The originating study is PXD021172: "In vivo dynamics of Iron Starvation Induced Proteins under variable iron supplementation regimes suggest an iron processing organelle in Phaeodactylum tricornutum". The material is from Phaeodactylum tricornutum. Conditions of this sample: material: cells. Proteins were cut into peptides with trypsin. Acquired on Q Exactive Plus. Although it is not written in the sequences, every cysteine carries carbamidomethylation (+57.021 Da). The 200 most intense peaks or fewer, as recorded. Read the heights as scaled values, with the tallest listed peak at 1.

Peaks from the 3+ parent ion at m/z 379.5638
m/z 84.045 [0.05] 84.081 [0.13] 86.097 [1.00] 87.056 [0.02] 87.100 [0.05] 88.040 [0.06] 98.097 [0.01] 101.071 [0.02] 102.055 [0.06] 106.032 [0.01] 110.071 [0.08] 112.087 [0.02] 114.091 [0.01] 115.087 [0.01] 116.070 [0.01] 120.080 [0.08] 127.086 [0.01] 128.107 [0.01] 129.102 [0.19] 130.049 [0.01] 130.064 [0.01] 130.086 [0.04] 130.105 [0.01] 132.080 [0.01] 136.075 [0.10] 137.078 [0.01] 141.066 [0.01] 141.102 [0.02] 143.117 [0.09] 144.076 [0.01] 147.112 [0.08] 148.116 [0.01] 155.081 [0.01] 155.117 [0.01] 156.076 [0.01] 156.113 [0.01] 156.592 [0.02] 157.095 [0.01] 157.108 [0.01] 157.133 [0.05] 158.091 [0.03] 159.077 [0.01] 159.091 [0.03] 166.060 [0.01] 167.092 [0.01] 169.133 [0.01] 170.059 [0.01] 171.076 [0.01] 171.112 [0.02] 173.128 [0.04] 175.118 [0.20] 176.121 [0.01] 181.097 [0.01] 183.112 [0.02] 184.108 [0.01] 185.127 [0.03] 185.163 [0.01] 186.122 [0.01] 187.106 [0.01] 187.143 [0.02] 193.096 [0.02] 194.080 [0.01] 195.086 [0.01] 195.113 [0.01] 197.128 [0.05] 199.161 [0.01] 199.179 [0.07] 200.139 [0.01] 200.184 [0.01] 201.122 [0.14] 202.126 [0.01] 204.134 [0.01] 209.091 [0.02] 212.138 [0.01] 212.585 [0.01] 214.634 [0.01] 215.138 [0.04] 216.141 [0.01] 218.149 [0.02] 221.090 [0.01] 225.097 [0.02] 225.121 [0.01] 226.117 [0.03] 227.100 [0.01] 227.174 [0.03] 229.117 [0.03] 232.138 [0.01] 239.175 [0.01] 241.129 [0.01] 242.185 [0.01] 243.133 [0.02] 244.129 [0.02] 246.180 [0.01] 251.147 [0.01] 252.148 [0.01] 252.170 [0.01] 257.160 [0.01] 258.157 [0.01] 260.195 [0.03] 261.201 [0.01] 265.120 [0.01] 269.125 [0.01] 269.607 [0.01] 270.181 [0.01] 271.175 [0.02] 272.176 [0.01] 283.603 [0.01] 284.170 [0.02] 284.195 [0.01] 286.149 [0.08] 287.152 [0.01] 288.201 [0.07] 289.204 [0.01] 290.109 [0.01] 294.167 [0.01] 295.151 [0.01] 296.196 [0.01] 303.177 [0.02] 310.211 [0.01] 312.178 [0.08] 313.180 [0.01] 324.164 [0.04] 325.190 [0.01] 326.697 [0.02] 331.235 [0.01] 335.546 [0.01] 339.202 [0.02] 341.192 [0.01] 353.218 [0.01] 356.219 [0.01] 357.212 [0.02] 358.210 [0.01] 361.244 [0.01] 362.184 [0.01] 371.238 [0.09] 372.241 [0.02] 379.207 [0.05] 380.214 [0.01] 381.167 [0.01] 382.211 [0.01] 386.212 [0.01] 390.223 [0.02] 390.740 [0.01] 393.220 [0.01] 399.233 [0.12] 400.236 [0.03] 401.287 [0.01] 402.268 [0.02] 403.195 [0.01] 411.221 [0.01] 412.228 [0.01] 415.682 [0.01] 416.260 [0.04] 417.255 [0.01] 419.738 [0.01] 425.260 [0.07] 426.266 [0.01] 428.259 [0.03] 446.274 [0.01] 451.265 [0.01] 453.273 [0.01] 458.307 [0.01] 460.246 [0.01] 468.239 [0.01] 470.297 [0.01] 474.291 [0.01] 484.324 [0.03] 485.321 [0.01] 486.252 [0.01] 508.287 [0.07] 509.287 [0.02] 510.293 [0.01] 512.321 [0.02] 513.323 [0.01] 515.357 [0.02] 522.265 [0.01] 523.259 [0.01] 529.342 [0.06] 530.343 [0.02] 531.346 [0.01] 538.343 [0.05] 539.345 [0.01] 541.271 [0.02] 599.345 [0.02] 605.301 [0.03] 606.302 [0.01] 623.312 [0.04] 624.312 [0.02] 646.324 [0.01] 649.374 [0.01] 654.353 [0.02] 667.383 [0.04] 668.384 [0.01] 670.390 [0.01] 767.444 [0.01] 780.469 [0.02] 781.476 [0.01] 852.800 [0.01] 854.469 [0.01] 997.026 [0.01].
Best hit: VSVALEILHR
Estimated confidence: 0.99
Other possibilities: none
Chemical formula: C51H89N15O14
Monoisotopic mass: 1135.6713 Da
Intensity explained: 37%
Source protein: DUF2428 domain-containing protein (PHATRDRAFT_49134, B7G9L3)
Organism: Phaeodactylum tricornutum
Termini: one end was not made by the enzyme
Residues the ladder does not order: V1-S2, V3-A4
Peak identities: 84.045 (immonium E-H2O), 86.097 (immonium L/I), 87.100 (immonium L/I 13C), 102.055 (immonium E), 110.071 (immonium H), 112.087 (immonium R-NH3), 156.592 (y2 2+), 157.095 (y2 2+ 13C), 157.108 (y1-H2O), 158.091 (y1-NH3), 175.118 (y1), 176.121 (y1 13C), 187.106 (b2), 284.195 (internal VAL), 294.167 (y2-H2O), 295.151 (y2-NH3), 312.178 (y2), 313.180 (y2 13C), 325.190 (y5-H2O 2+), 339.202 (b4-H2O), 356.219 (internal LEI), 357.212 (b4), 390.740 (y6 2+), 417.255 (y7-H2O 2+), 425.260 (y3), 426.266 (y3 13C), 470.297 (b5), 538.343 (y4), 539.345 (y4 13C), 649.374 (y5-H2O), 667.383 (y5), 668.384 (y5 13C), 780.469 (y6), 781.476 (y6 13C)